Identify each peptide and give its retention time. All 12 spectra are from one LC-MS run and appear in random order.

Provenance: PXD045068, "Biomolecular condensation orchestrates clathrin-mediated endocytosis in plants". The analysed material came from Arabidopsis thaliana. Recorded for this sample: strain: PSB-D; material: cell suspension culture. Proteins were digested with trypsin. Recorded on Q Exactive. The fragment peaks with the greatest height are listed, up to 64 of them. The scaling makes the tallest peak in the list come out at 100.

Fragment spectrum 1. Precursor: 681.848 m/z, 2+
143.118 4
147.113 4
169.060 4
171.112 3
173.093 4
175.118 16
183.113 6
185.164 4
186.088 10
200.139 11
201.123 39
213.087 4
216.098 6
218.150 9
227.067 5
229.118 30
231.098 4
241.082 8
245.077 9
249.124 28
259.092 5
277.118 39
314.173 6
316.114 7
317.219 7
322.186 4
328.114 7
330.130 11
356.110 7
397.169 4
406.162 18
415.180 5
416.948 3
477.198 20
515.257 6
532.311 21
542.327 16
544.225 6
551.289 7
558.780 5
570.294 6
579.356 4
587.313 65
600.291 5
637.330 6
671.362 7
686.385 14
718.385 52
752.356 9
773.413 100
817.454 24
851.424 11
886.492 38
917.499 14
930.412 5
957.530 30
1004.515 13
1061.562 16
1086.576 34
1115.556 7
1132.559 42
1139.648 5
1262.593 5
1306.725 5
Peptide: FEEAISVPVSER
Probability correct: 99%
Peak identities: 175.118: y1 | 183.113: internal IS-18 | 201.123: internal IS | 231.098: internal EE-28 | 241.082: internal EE-18 | 249.124: a2 | 259.092: internal EE | 277.118: b2 | 314.173: internal EAI | 330.130: internal EEA | 406.162: b3 | 477.198: b4 | 570.294: y5-17 | 587.313: y5 | 686.385: y6 | 773.413: y7 | 886.492: y8 | 957.530: y9 | 1086.576: y10
Another precursor seems to contribute: GQDPIVDGELYR/2 at m/z 681.34, with 186.088: b2 | 637.330: y5 | 752.356: y6 | 851.424: y7 | 1061.562: y9
RT: 30.8 min

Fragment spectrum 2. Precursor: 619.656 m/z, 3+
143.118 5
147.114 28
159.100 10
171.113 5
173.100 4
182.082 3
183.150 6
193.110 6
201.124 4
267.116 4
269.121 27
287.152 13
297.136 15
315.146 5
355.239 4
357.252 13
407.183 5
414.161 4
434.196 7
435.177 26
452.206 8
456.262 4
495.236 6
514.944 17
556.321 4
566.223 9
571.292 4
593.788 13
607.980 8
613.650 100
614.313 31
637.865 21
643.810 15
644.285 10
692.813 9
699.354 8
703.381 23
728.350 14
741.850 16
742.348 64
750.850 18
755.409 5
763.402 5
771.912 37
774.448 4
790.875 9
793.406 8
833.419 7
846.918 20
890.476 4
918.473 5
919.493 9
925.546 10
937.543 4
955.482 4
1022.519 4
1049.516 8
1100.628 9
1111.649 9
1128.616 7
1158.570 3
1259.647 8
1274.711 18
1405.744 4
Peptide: QWHMYSVTDRPVPIK
Probability correct: 99%
Peak identities: 147.114: y1 | 201.124: internal VT | 287.152: a2 | 297.136: b2-18 | 315.146: b2 | 355.239: y6^2 | 357.252: y3 | 434.196: b3-18 | 435.177: b3-17 | 452.206: b3 | 514.944: y13^3 | 556.321: y10^2 | 566.223: b4-17 | 613.650: precursor-18^3 | 637.865: y11^2 | 644.285: b10-17^2 | 692.813: b11-17^2 | 703.381: y12^2 | 741.850: b12-18^2 | 742.348: b12-17^2 | 750.850: b12^2 | 763.402: y13-17^2 | 771.912: y13^2 | 790.875: b13-17^2 | 846.918: b14-18^2 | 925.546: y8 | 1111.649: y10 | 1274.711: y11 | 1405.744: y12
RT: 31.4 min

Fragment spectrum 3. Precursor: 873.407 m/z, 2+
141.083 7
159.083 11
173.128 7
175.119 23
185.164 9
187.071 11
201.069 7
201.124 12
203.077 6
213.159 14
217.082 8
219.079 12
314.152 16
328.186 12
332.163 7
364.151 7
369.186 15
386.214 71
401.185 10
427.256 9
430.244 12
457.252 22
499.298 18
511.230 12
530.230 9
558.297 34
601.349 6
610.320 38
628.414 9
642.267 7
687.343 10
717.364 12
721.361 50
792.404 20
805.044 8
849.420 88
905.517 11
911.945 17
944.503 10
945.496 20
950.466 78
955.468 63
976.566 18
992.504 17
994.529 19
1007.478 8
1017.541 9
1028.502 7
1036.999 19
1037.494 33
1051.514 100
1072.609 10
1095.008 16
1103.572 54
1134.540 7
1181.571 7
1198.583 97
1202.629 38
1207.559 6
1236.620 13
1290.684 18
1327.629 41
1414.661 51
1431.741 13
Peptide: MSLSEFTTGAYTAPGGR
Probability correct: 90%
Peak identities: 173.128: internal SL-28 | 175.119: y1 | 201.069: b2-18 | 201.124: internal SL | 217.082: internal SE | 219.079: b2 | 314.152: b3-18 | 332.163: b3 | 364.151: internal SEF | 369.186: y4-17 | 386.214: y4 | 401.185: b4-18 | 457.252: y5 | 530.230: b5-18 | 558.297: y6 | 721.361: y7 | 792.404: y8 | 849.420: y9 | 950.466: y10 | 1051.514: y11 | 1198.583: y12 | 1327.629: y13 | 1414.661: y14
RT: 36.6 min

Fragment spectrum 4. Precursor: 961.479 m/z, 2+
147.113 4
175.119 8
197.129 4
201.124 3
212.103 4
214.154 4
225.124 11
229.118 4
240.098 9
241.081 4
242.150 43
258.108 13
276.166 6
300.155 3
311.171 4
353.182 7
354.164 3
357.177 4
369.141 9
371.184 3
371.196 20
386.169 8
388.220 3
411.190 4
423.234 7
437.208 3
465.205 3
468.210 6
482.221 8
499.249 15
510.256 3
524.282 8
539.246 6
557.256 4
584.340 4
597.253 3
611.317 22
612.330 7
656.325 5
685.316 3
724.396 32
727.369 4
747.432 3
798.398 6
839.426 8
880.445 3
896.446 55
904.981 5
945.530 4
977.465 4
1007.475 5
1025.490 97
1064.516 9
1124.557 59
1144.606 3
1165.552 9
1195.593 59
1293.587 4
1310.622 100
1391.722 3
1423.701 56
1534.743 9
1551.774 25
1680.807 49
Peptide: LQEQLDAVEGDISTFTR
Probability correct: 99%
Peak identities: 175.119: y1 | 201.124: internal IS | 214.154: a2 | 225.124: b2-17 | 229.118: internal LD | 240.098: internal QE-18 | 242.150: b2 | 258.108: internal QE | 276.166: y2 | 300.155: internal LDA | 353.182: b3-18 | 354.164: b3-17 | 357.177: internal QLD | 371.196: b3 | 386.169: internal QEQ | 423.234: y3 | 482.221: b4-17 | 499.249: b4 | 524.282: y4 | 584.340: a5 | 611.317: y5 | 612.330: b5 | 724.396: y6 | 798.398: b7 | 839.426: y7 | 880.445: b8-17 | 896.446: y8 | 1007.475: y9-18 | 1025.490: y9 | 1124.557: y10 | 1195.593: y11 | 1293.587: y12-17 | 1310.622: y12 | 1423.701: y13 | 1534.743: y14-17 | 1551.774: y14 | 1680.807: y15
RT: 41.2 min

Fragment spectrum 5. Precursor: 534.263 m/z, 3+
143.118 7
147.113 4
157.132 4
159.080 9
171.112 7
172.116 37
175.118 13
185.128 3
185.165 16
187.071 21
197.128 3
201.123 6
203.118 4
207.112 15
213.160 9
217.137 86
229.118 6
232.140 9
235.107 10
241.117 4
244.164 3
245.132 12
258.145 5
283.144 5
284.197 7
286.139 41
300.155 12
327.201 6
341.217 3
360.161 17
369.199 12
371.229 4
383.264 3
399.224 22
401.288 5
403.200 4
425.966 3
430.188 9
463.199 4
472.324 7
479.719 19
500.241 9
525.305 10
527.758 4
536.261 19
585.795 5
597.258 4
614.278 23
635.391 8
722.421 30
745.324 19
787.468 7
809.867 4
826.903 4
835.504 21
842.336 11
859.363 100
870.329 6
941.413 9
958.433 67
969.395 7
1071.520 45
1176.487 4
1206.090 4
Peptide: MLDAVLVNMNMHGR
Probability correct: 99%
Peak identities: 143.118: internal AV-28 | 171.112: internal AV | 175.118: y1 | 185.165: internal VL-28 | 187.071: internal DA | 201.123: internal LD-28 | 213.160: internal VL | 217.137: a2 | 229.118: internal LD | 232.140: y2 | 245.132: b2 | 284.197: internal AVL | 286.139: internal DAV | 300.155: internal LDA | 327.201: internal LVN | 360.161: b3 | 369.199: y3 | 383.264: internal AVLV | 399.224: internal LDAV | 430.188: y7^2 | 479.719: y8^2 | 500.241: y4 | 527.758: y9-17^2 | 536.261: y9^2 | 585.795: y10^2 | 597.258: y5-17 | 614.278: y5 | 745.324: y6 | 842.336: y7-17 | 859.363: y7 | 941.413: y8-17 | 958.433: y8 | 1071.520: y9
RT: 35.5 min

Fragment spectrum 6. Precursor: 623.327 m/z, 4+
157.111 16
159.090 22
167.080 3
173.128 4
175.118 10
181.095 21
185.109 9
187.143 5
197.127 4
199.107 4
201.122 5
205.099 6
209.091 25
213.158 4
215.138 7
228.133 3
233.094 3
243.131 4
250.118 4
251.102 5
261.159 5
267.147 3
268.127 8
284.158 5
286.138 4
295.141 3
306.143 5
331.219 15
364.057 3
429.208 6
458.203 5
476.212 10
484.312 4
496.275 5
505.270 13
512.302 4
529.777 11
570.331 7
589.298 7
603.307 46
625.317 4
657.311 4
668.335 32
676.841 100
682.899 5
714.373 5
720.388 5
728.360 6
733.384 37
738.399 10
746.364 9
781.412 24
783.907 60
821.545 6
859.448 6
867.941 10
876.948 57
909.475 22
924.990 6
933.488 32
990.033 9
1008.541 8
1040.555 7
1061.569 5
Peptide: EPPSTLLWTLFFLAQHYDRR
Probability correct: 99%
Peak identities: 159.090: immonium W | 175.118: y1 | 187.143: internal TL-28 | 197.127: internal TL-18 | 199.107: a2 | 209.091: b2-18 | 215.138: internal TL | 261.159: internal LF | 267.147: internal FF-28 | 268.127: internal PST-18 | 286.138: internal PST | 295.141: internal FF | 306.143: b3-18 | 331.219: y2 | 496.275: internal PPSTL | 512.302: internal PSTLL | 529.777: y8^2 | 603.307: y9^2 | 625.317: b6 | 668.335: y10-17^2 | 676.841: y10^2 | 720.388: b7-18 | 728.360: y5-18 | 733.384: y11^2 | 738.399: b7 | 746.364: y5 | 783.907: y12^2 | 867.941: y13-18^2 | 876.948: y13^2 | 933.488: y14^2 | 990.033: y15^2 | 1040.555: y16^2
Another precursor seems to contribute: TMTLVEAIVQLYTTQR/3 at m/z 623.00, with 233.094: b2 | 505.270: y4 | 781.412: y6 | 859.448: b8 | 909.475: y7 | 1008.541: y8
RT: 51.9 min

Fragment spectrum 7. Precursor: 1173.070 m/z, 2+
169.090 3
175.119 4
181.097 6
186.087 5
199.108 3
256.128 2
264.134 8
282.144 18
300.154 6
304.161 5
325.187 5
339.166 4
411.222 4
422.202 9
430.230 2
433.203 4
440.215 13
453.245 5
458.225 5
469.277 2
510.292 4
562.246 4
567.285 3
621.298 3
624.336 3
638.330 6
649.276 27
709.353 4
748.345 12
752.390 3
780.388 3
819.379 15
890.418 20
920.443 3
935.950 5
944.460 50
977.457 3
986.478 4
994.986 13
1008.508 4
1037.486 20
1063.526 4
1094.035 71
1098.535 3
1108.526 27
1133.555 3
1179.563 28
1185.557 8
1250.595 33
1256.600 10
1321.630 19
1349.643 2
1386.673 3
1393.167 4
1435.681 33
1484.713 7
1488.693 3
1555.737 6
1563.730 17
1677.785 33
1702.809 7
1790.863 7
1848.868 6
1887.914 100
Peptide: SAPTTPINQNAAAAFAAVSEEER
Probability correct: 99%
Peak identities: 175.119: y1 | 181.097: internal PT-18 | 186.087: internal NA | 199.108: internal PT | 256.128: b3 | 282.144: internal PTT-18 | 300.154: internal PTT | 304.161: y2 | 325.187: internal PIN | 339.166: b4-18 | 430.230: a5 | 433.203: y3 | 440.215: b5-18 | 453.245: internal PINQ | 458.225: b5 | 510.292: internal PTTPI | 562.246: y4 | 567.285: internal PINQN | 624.336: internal PTTPIN | 649.276: y5 | 748.345: y6 | 819.379: y7 | 890.418: y8 | 935.950: y18-17^2 | 944.460: y18^2 | 986.478: y19-17^2 | 994.986: y19^2 | 1037.486: y9 | 1094.035: y21^2 | 1108.526: y10 | 1179.563: y11 | 1250.595: y12 | 1321.630: y13 | 1435.681: y14 | 1563.730: y15 | 1677.785: y16 | 1790.863: y17 | 1887.914: y18
RT: 39.3 min

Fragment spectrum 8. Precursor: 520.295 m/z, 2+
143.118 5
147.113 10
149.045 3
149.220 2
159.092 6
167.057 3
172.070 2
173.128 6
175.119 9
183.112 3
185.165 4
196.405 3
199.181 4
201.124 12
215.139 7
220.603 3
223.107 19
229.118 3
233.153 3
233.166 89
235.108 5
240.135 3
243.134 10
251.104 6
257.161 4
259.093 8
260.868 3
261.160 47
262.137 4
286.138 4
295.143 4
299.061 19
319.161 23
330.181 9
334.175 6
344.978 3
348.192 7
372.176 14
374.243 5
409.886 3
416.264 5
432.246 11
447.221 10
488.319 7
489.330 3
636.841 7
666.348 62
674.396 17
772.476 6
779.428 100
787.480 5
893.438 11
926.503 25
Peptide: LFLFSLGDK
Probability correct: 99%
Peak identities: 147.113: y1 | 173.128: internal SL-28 | 183.112: internal SL-18 | 201.124: internal SL | 233.166: a2 | 235.108: internal FS | 261.160: b2 | 262.137: y2 | 286.138: internal LGD | 319.161: y3 | 330.181: internal LFS-18 | 348.192: internal LFS | 374.243: b3 | 432.246: y4 | 666.348: y6 | 779.428: y7 | 926.503: y8
RT: 41.1 min

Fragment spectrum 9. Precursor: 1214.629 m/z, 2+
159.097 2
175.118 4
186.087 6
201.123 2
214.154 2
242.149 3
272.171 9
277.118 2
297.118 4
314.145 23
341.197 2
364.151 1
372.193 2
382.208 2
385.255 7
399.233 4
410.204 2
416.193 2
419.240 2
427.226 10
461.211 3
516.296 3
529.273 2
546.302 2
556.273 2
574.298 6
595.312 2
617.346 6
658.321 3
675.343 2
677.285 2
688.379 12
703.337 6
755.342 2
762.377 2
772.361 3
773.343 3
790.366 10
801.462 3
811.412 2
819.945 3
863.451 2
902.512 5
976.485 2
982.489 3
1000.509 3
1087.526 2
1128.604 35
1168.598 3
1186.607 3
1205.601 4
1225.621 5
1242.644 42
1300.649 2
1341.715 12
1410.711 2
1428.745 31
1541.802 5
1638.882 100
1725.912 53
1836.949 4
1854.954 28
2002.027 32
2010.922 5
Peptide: GQQIFESPISVNPETIATMLPR
Probability correct: 99%
Peak identities: 175.118: y1 | 186.087: b2 | 201.123: internal IS | 214.154: internal QI-28 | 242.149: internal QI | 272.171: y2 | 277.118: internal FE | 297.118: b3-17 | 314.145: b3 | 364.151: internal FES | 385.255: y3 | 399.233: a4 | 410.204: b4-17 | 427.226: b4 | 516.296: y4 | 546.302: a5 | 574.298: b5 | 617.346: y5 | 675.343: a6 | 688.379: y6 | 703.337: b6 | 762.377: a7 | 772.361: b7-18 | 773.343: b7-17 | 790.366: b7 | 801.462: y7 | 819.945: y15^2 | 902.512: y8 | 982.489: b9-18 | 1000.509: b9 | 1128.604: y10 | 1168.598: b11-18 | 1186.607: b11 | 1225.621: y11-17 | 1242.644: y11 | 1300.649: b12 | 1341.715: y12 | 1428.745: y13 | 1638.882: y15 | 1725.912: y16 | 1836.949: y17-18 | 1854.954: y17 | 2002.027: y18
RT: 47.3 min

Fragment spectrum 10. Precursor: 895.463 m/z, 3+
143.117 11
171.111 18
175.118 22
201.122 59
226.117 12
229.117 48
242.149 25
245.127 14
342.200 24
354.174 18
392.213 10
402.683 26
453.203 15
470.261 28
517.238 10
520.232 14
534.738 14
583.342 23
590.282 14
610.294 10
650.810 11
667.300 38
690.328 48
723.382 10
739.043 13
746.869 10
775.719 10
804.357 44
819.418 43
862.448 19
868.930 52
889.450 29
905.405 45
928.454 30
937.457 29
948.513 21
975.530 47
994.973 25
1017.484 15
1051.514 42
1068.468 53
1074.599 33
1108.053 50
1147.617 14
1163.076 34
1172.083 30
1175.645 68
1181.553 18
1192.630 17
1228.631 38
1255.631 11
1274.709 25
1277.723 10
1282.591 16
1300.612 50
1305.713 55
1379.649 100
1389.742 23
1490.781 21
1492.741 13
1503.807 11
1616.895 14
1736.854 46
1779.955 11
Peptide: DILQLLDHPFLPTLYTHFETDR
Probability correct: 99%
Peak identities: 175.118: y1 | 201.122: a2 | 229.117: b2 | 242.149: internal LQ | 245.127: internal PF | 342.200: b3 | 402.683: y6^2 | 453.203: y7^2 | 470.261: b4 | 520.232: y4 | 534.738: y8^2 | 583.342: b5 | 667.300: y5 | 690.328: y11^2 | 746.869: y12^2 | 804.357: y6 | 819.418: y20^3 | 868.930: y14^2 | 889.450: precursor-18^3 | 905.405: y7 | 928.454: y15-18^2 | 937.457: y15^2 | 948.513: b8 | 994.973: y16^2 | 1051.514: y17^2 | 1068.468: y8 | 1108.053: y18^2 | 1163.076: y19-18^2 | 1172.083: y19^2 | 1181.553: y9 | 1192.630: b10 | 1228.631: y20^2 | 1255.631: b21^2 | 1277.723: a11 | 1282.591: y10 | 1305.713: b11 | 1379.649: y11 | 1492.741: y12 | 1503.807: b13 | 1616.895: b14 | 1736.854: y14 | 1779.955: b15
RT: 49.1 min

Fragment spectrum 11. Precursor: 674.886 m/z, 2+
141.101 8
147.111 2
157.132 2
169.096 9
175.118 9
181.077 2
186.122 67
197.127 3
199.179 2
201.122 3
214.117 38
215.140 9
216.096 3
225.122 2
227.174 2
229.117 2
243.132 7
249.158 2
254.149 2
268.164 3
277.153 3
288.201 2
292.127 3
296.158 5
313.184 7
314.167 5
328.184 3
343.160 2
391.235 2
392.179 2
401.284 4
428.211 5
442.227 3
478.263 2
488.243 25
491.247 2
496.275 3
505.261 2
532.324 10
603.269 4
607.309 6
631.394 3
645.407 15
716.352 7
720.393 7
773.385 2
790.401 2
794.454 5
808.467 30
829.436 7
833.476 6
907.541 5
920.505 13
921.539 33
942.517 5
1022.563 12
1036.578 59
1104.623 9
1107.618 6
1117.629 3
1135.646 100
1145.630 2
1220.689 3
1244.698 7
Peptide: NVVDLYIMLLR
Probability correct: 99%
Peak identities: 175.118: y1 | 186.122: a2 | 199.179: internal LL-28 | 201.122: internal DL-28 | 214.117: b2 | 227.174: internal LL | 229.117: internal DL | 249.158: internal LY-28 | 277.153: internal LY | 288.201: y2 | 296.158: b3-17 | 313.184: b3 | 314.167: internal VVD | 328.184: internal VDL | 392.179: internal DLY | 401.284: y3 | 428.211: b4 | 491.247: internal VDLY | 505.261: internal DLYI | 532.324: y4 | 645.407: y5 | 808.467: y6 | 1036.578: y8 | 1117.629: y9-18 | 1135.646: y9
RT: 48.6 min

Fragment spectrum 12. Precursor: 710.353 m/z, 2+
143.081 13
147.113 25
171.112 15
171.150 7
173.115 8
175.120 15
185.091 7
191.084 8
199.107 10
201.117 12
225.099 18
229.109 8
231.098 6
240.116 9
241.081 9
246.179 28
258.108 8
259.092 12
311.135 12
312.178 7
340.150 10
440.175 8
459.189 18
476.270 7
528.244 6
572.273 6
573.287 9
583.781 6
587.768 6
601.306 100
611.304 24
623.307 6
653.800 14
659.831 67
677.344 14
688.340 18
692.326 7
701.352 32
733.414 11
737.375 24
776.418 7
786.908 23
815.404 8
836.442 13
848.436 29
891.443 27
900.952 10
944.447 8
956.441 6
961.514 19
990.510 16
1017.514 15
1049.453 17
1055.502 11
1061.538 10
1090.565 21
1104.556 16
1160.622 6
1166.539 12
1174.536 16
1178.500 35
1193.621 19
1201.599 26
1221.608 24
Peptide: TPMEIDKETEVK
Probability correct: 99%
Peak identities: 147.113: y1 | 171.112: a2 | 199.107: b2 | 246.179: y2 | 459.189: b4 | 476.270: y4 | 572.273: b5 | 587.768: b10^2 | 611.304: y10^2 | 659.831: y11^2 | 701.352: precursor-18^2 | 733.414: y6 | 815.404: b7 | 848.436: y7 | 944.447: b8 | 961.514: y8 | 1090.565: y9 | 1174.536: b10 | 1221.608: y10
RT: 24.1 min